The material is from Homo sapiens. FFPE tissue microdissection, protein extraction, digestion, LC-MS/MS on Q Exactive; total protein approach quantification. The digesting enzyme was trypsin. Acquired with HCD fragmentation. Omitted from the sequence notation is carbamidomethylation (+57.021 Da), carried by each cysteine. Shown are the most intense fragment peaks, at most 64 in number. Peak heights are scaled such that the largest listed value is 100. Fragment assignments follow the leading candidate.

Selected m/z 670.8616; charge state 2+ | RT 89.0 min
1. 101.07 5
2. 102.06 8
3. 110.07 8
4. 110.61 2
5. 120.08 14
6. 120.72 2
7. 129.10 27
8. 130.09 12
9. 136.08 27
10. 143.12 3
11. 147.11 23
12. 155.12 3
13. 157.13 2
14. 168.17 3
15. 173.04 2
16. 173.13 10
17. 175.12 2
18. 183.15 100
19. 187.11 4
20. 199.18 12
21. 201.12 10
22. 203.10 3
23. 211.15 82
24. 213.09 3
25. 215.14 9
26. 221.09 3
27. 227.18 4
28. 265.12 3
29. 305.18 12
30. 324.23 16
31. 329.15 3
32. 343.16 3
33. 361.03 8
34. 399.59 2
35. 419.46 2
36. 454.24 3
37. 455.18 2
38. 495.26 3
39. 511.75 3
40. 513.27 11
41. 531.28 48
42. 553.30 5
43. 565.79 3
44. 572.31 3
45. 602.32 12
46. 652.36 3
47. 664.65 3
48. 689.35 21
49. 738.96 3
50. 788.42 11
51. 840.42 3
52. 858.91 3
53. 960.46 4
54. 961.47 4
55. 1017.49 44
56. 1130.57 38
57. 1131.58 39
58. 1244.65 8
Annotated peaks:
| m/z | ion |
|---|---|
| 147.11 | y1 |
| 305.18 | y3 |
| 531.28 | y5 |
| 602.32 | y6 |
| 689.35 | y7 |
| 788.42 | y8 |
| 960.46 | y10 |
| 1017.49 | y11 |
| 1130.57 | y12 |
| 565.79 | y12++ |
| 211.15 | b2 |
| 324.23 | b3 |
| 553.30 | b6 |
| 652.36 | b7 |
| 129.10 | y1-H2O |
| 130.09 | y1-NH3 |
| 513.27 | y5-H2O |
| 183.15 | a2 |
| 187.11 | VS internal |
| 199.18 | LL-CO internal |
| 227.18 | LL internal |
| 329.15 | GGDV internal |
| 343.16 | LGGD internal |
| 102.06 | imm E |
| 1131.58 | y12 isotope |
Suggested sequence: PLLGGDVSAPEGTK
Match confidence: firm, 99%
Modified residues: none; Molecular formula: C58H97N15O21; Calculated mass: 1339.6983 Da; Matched intensity: 77%; Observed mass: 1339.709 Da